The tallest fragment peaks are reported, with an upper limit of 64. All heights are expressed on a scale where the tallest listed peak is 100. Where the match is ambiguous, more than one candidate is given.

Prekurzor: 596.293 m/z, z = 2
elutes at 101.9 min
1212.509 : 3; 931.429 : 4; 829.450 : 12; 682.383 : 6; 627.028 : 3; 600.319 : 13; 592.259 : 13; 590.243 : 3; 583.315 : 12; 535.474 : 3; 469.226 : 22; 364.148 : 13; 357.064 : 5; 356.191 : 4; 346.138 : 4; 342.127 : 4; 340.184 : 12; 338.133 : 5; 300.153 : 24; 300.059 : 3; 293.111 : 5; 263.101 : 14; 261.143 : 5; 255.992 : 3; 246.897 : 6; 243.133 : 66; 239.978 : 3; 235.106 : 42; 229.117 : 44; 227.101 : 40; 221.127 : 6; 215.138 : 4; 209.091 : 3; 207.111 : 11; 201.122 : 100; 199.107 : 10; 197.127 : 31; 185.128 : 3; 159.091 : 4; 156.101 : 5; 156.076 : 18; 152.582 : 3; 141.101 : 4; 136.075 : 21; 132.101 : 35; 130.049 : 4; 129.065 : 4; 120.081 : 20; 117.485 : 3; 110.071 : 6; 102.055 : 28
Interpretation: DIAYEPEIEI (98%)
Monoisotopic mass: 1190.5707 Da; Matched intensity: 72%; Bond coverage: 5 of 9; From protein: proteasome endopeptidase complex (bma-pbs-5, A0A0H5S712); Observed mass: 1190.571 Da; Stretches of unproven order: D1-I2, Y4-E5, P6-I8
Assignments: 102.055 -> imm E; 132.101 -> y1; 136.075 -> imm Y; 185.128 -> internal-IA; 199.107 -> internal-EP-CO; 201.122 -> a2; 207.111 -> internal-AY-CO; 209.091 -> internal-EP-H2O; 227.101 -> internal-EP; 229.117 -> b2; 235.106 -> internal-AY; 243.133 -> y2-H2O; 261.143 -> y2; 293.111 -> internal-YE; 300.153 -> b3; 340.184 -> internal-PEI; 346.138 -> internal-AYE-H2O; 364.148 -> internal-AYE; 469.226 -> internal-EPEI; 592.259 -> b5; 600.319 -> y5; 931.429 -> b8

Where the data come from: The sample under study is from Brugia malayi. Conditions of this sample: material: whole worms; time: adult female; treatment: PNGase F deglycosylation in 18O water; extract: total tryptic peptides (no enrichment). Proteins were subjected to digestion with trypsin. The measurements used Q Exactive as the mass spectrometer and HCD for fragmentation.